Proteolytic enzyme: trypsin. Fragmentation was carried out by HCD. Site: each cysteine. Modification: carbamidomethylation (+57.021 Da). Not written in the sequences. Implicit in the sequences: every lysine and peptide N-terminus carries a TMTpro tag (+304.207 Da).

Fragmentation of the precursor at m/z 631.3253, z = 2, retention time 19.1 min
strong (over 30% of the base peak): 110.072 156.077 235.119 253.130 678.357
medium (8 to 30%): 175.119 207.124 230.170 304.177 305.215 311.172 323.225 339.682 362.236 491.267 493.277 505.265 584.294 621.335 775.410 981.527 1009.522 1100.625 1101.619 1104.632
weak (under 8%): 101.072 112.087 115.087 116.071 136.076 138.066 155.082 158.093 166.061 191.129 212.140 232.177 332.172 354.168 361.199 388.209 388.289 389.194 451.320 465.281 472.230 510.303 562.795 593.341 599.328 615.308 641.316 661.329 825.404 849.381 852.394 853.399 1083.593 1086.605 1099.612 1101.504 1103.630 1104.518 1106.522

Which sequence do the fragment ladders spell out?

From precursor m/z 631.3253 and charge 2+, the neutral mass comes to 1260.636 Da.

y ladder as read from the C-terminus, with water plus a proton (19.018) as the base:
y1 156.077: +137.059 = H
y2 253.130: +97.053 = P
y? 584.294: +331.164 = an unresolved gap
y? 641.316: +57.022 = G
Subtract the last y ion from the whole peptide (MH+): 620.33 = a gap (could be C(+57.02) + R, after taking off the terminal +304.21, in either order)

b series (read from the N-terminus; start 1.007, a proton):
b1 362.236: +361.229 = G with the terminal +304.21
b2 493.277: +131.041 = M
b3 621.335: +128.058 = Q
b4 678.357: +57.022 = G
b5 775.410: +97.053 = P
b7 1009.522: +234.112 = a gap (could be A + Y, or F + S, or H + P, in either order)
Spacing between the final b ion and MH+ minus water: 234.11 = a gap (could be A + Y, or F + S, or H + P, in either order)

That gives GMQGP[234.112 Da]PH; these steps do not settle the rest.

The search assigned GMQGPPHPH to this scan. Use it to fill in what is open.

The gap of 234.112 is PH, calculated 234.112.
Peptide mass: 1260.636 Da (calculated).

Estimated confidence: 99%
Assigned peaks:
678.36 → b4
253.13 → y2
235.12 → y2-H2O
156.08 → y1
110.07 → H immonium
621.34 → b3
981.53 → a7
493.28 → b2
1009.52 → b7
362.24 → b1
505.27 → b7^2
775.41 → b5
584.29 → y5
305.22 → tag ion
641.32 → y6
593.34 → a3
465.28 → a2
389.19 → int. GPPH
332.17 → int. PPH
155.08 → int. GP
661.33 → b4-NH3
138.07 → y1-H2O
101.07 → Q immonium